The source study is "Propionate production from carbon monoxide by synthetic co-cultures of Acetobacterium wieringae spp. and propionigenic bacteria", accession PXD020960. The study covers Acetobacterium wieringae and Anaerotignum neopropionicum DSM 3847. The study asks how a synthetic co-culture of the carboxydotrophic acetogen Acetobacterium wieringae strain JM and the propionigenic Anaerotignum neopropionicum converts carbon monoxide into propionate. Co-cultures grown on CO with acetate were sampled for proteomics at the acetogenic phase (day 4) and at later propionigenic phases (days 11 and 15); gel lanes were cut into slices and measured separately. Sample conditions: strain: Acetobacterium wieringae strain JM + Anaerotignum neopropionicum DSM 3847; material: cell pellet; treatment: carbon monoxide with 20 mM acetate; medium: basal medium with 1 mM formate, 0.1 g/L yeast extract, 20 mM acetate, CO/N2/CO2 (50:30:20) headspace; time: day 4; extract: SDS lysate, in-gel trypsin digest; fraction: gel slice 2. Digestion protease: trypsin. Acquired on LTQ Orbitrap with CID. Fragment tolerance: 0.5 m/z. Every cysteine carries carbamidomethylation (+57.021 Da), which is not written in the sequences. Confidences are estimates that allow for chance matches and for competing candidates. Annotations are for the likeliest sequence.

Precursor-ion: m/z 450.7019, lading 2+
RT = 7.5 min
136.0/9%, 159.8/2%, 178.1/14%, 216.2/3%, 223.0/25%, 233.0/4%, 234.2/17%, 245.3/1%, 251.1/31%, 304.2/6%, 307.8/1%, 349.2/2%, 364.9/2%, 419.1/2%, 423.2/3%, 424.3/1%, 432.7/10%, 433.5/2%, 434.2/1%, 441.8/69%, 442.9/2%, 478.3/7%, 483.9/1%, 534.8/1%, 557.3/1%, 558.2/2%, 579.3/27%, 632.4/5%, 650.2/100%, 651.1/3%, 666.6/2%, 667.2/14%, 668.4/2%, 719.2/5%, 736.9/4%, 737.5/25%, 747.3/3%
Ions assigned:
| m/z | ion |
|---|---|
| 216.2 | y2-H2O |
| 223.0 | a2 |
| 233.0 | b2-H2O |
| 234.2 | y2 |
| 251.1 | b2 |
| 304.2 | b3-H2O |
| 349.2 | y3 |
| 423.2 | b4 |
| 441.8 | prec-H2O(2+) |
| 478.3 | y4 |
| 579.3 | y5 |
| 632.4 | y6-H2O |
| 650.2 | y6 |
| 651.1 | y6+i |
| 667.2 | b6 |
| 668.4 | b6+i |
| 719.2 | y7-H2O |
| 737.5 | y7 |
Proposed peptide: YSATEDSK
Probability correct: 0.99
Formula: C37H57N9O17
Share of listed intensity explained: 85%
Backbone bonds with an ion: 6 of 7